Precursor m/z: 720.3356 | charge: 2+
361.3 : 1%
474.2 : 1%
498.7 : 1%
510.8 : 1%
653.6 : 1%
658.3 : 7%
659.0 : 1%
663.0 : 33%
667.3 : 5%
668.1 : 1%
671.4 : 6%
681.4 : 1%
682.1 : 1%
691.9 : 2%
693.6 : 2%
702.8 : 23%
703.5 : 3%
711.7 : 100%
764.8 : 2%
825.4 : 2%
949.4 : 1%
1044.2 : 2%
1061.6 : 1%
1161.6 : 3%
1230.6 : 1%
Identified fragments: 658.3 y6; 825.4 y7 +S(+79.97); 1161.6 b11-17; 711.7 p-18^2+
Matches: {"QGSGRES(+79.97)PSLVSR": 0.80}
Neutral mass: 1438.657 Da

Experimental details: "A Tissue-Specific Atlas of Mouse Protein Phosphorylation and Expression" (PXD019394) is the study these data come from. The sample was prepared from Mus musculus. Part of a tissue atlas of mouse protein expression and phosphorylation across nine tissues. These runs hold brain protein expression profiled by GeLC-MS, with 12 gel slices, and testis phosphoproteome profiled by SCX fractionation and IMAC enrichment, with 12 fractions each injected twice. Sample details: run type: fraction series; material: testis; extract: phosphopeptides, SCX-IMAC enrichment; fraction: 10. Digestion enzyme: trypsin. How were the spectra acquired? On LTQ Orbitrap, using CID. Expect fragment mass errors of up to 0.5 m/z.